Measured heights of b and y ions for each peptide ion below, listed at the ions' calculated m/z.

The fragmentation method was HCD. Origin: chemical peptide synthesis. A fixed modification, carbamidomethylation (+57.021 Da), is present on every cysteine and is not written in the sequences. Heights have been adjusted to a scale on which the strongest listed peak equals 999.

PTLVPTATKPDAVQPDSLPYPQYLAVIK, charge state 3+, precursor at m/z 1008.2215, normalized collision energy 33
147.113 45 y(1)
199.108 381 b(2)
260.197 64 y(2)
312.192 999 b(3)
359.265 46 y(3)
411.260 399 b(4)
430.302 97 y(4)
466.284 90 y(8)²⁺
508.313 26 b(5)
543.386 59 y(5)
547.816 11 y(9)²⁺
596.342 30 y(10)²⁺
609.361 15 b(6)
652.884 7 y(11)²⁺
680.398 24 b(7)
706.450 55 y(6)
710.396 15 b(14)²⁺
781.445 19 b(8)
802.440 17 y(14)²⁺
816.436 8 b(16)²⁺
909.540 13 b(9)
916.494 10 b(18)²⁺
931.561 306 y(8)
1009.036 18 y(18)²⁺
1057.562 8 y(19)²⁺
1094.625 41 y(9)
1121.609 23 y(20)²⁺
1121.620 23 b(11)
1191.677 427 y(10)
1192.657 271 b(12)
1291.726 44 b(13)
1304.761 29 y(11)
1306.702 130 y(24)²⁺
1356.236 11 y(25)²⁺
1391.793 55 y(12)
1419.784 51 b(14)
1603.873 159 y(14)
1731.932 17 y(15)
1831.980 12 b(18)

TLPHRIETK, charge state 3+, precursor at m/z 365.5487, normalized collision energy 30
147.113 225 y(1)
215.139 124 b(2)
248.160 297 y(2)
303.180 26 b(5)²⁺
323.698 21 y(5)²⁺
377.203 51 y(3)
392.227 436 y(6)²⁺
440.754 999 y(7)²⁺
490.287 28 y(4)
605.352 94 b(5)
646.388 175 y(5)
783.447 335 y(6)

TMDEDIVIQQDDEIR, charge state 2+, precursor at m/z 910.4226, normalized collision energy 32
175.119 210 y(1)
233.095 181 b(2)
288.203 156 y(2)
348.122 190 b(3)
417.246 146 y(3)
477.165 79 b(4)
532.273 180 y(4)
592.192 313 b(5)
647.299 133 y(5)
705.276 113 b(6)
775.358 239 y(6)
804.344 80 b(7)
903.417 520 y(7)
1016.501 999 y(8)
1115.569 712 y(9)
1228.653 183 y(10)
1343.680 129 y(11)
1472.723 72 y(12)
1587.750 101 y(13)

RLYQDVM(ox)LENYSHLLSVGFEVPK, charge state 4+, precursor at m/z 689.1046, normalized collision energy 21
147.113 35 y(1)
244.166 155 y(2)
338.674 156 b(5)²⁺
388.208 302 b(6)²⁺
431.737 41 y(8)²⁺
433.256 35 b(3)
461.726 579 b(7)²⁺
472.277 29 y(4)
518.268 145 b(8)²⁺
561.314 45 b(4)
582.790 117 b(9)²⁺
611.324 83 y(16)³⁺
613.351 44 y(11)²⁺
619.345 110 y(5)
656.867 55 y(12)²⁺
660.328 357 b(16)³⁺
660.336 357 y(17)³⁺
676.341 999 b(5)
693.351 182 b(17)³⁺
693.359 182 y(18)³⁺
721.343 38 b(11)²⁺
738.398 67 y(13)²⁺
775.410 380 b(6)
795.420 352 y(14)²⁺
833.388 72 b(13)²⁺
837.418 98 b(21)³⁺
859.941 393 y(15)²⁺
862.467 211 y(8)
889.930 172 b(14)²⁺
916.483 515 y(16)²⁺
922.445 192 b(7)
946.472 116 b(15)²⁺
989.988 560 b(16)²⁺
990.001 560 y(17)²⁺